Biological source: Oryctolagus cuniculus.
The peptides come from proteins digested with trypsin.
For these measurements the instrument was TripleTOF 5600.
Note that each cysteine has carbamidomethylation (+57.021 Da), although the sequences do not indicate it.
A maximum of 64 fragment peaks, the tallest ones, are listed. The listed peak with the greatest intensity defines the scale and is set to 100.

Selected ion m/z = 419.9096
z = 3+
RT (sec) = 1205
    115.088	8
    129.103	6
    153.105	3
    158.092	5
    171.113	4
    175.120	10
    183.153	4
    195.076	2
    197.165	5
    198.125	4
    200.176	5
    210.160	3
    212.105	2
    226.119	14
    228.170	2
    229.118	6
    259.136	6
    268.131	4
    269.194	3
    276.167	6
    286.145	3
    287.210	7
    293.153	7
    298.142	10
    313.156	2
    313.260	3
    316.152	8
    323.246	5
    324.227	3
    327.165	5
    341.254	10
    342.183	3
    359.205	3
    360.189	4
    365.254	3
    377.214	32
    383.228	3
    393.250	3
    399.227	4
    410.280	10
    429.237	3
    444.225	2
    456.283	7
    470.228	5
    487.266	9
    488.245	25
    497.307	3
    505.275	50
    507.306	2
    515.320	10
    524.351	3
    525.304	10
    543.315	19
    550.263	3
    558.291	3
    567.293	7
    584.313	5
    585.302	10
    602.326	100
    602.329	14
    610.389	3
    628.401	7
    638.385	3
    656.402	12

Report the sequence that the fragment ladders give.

The precursor sits at m/z 419.9096 with charge 3+, so the neutral mass is 1256.707 Da.

y series, read from the C-terminus, beginning at water plus a proton (19.018):
y1 175.120: +156.102 = R
y2 276.167: +101.047 = T
y3 377.214: +101.047 = T
y4 505.275: +128.061 = Q
y5 602.326: +97.051 = P
Final y -> MH+: 655.39 = a stretch that the mass alone does not identify

b ladder (N-terminus first), start = proton (1.007):
b2 228.170: +227.163 = a mass that would fit K + V
b3 341.254: +113.084 = L/I
b4 456.283: +115.029 = D
b5 543.315: +87.032 = S
b6 656.402: +113.087 = L/I

Combined: {227.163}LDSLPQTTR. These steps give only the mass of each gap. Read L as L or I.

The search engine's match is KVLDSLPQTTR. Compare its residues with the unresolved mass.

227.163: KV, 227.163 by calculation
Total: 1256.709 Da calculated, 1256.707 Da from the precursor.

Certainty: 99%
Peak labels: 158.09 is y1-17 | 175.12 is y1 | 198.13 is internal PQ-28 | 200.18 is a2 | 210.16 is b2-18 | 226.12 is internal PQ | 228.17 is b2 | 229.12 is internal LD | 276.17 is y2 | 293.15 is y5-17^2 | 298.14 is internal LDS-18 | 313.26 is a3 | 316.15 is internal LDS | 323.25 is b3-18 | 324.23 is b3-17 | 327.17 is internal PQT | 341.25 is b3 | 359.21 is y3-18 | 360.19 is y3-17 | 377.21 is y3 | 429.24 is internal LDSL | 456.28 is b4 | 487.27 is y4-18 | 488.25 is y4-17 | 505.28 is y4 | 515.32 is a5 | 525.30 is b5-18 | 543.32 is b5 | 584.31 is y5-18 | 585.30 is y5-17 | 602.33 is y5 | 628.40 is a6 | 638.39 is b6-18 | 656.40 is b6